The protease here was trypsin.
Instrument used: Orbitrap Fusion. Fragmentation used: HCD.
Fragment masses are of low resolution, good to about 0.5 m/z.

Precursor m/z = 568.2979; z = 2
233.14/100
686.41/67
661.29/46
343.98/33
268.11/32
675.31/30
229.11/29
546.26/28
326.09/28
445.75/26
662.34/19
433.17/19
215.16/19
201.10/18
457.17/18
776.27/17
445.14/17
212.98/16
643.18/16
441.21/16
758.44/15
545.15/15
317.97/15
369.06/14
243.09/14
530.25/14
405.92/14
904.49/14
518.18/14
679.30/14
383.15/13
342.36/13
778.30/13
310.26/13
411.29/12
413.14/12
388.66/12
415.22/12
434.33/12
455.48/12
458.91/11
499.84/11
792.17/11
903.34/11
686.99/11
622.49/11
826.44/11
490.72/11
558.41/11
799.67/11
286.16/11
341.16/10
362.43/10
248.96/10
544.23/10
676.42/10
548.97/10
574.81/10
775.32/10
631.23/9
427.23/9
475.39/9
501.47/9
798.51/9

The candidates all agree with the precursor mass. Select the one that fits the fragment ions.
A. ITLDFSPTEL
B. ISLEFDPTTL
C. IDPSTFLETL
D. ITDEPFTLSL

Choice C (IDPSTFLETL). b and y ions matched to peaks: 4 for A, 4 for B, 9 for C and 3 for D.

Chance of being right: 99%
Marked peaks:
- y2, 233.14
- y4, 475.39
- y5, 622.49
- b2, 229.11
- b3, 326.09
- b4, 413.14
- b6, 661.29
- b8, 903.34
- y2-H2O, 215.16
- a2, 201.10
- b6+i, 662.34